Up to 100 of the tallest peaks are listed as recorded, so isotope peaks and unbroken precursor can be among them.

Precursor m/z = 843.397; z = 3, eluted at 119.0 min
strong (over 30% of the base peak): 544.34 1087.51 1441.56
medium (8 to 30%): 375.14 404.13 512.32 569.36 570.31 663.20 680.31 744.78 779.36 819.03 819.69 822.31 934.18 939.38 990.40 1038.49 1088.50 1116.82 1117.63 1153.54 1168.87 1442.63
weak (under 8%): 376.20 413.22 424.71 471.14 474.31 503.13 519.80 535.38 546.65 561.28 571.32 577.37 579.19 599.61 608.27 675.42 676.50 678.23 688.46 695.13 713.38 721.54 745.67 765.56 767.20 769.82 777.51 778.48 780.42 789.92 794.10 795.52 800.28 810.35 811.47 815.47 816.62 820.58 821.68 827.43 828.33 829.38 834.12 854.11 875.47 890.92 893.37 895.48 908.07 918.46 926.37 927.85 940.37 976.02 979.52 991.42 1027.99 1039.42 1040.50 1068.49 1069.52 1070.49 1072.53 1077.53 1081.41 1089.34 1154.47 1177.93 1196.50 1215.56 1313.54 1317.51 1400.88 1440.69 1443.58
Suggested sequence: (+229.16)-EGYTVC(+57.02)VDC(+57.02)QPPAM(+15.99)NSVSLR
Match confidence: firm
Next best: none close
Modified residues: a TMT 6/10/11-plex tag on the N-terminus, carbamidomethylation on C6, carbamidomethylation on C9 and oxidation on M14
Elemental formula: C102[13C]4H171N28[15N]O36S3
Matched intensity: 53%
Backbone bonds with an ion: 14 of 19
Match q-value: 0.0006
Protein match: Somatomedin-B and thrombospondin type-1 domain-containing protein (Sbspon, Q3UPR9)
Protein's organism: Mus musculus
Order not shown by the fragments: E1-Y3, N15-S16, S18-R20
Peak assignments:
375.14	y3
474.31	y4
544.34	y10^2
579.19	b3
608.27	y11^2
675.42	y6
676.50	y6 isotope
680.31	b4
769.82	b11^2
779.36	b5
780.42	b5 isotope
822.31	y7
893.37	y8
939.38	b6
940.37	b6 isotope
990.40	y9
991.42	y9 isotope
1038.49	b7
1039.42	b7 isotope
1087.51	y10
1088.50	y10 isotope
1153.54	b8
1154.47	b8 isotope
1215.56	y11
1313.54	b9
1441.56	b10
1442.63	b10 isotope

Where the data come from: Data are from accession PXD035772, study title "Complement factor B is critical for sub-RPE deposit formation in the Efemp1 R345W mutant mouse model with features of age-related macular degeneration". In terms of species, the sample is from Mus musculus. Enzyme: trypsin. The measurements used Orbitrap Fusion Lumos as the mass spectrometer and CID for fragmentation. Fragment m/z values are accurate only to about 0.5.